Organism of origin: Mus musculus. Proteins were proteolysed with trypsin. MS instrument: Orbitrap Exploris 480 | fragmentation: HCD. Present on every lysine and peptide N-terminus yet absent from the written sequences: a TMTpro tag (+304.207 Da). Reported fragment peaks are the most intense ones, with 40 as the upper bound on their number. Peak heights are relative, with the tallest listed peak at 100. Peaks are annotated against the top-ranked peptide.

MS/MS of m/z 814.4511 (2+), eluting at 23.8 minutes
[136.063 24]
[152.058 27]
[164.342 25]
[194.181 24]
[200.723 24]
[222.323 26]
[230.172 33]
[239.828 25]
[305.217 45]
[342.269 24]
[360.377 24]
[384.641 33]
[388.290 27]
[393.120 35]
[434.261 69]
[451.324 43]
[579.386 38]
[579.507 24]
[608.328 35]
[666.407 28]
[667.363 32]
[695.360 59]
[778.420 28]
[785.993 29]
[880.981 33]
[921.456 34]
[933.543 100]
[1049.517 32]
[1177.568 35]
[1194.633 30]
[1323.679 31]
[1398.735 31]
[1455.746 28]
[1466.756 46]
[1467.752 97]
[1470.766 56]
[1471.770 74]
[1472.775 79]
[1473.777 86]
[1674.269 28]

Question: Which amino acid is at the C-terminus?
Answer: Lysine, written K.

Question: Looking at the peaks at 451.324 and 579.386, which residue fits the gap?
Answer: Taking the difference yields 128.062, in agreement with glutamine (Q), residue mass 128.059.

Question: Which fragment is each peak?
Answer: 305.217 tag ion; 434.261 b_1; 451.324 y_1; 579.386 y_2; 608.328 b_3; 667.363 a_4; 695.360 b_4; 921.456 b_6; 933.543 y_5; 1049.517 b_7; 1177.568 b_8; 1194.633 y_8

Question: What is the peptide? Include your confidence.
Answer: ESSSPEQQK (confident)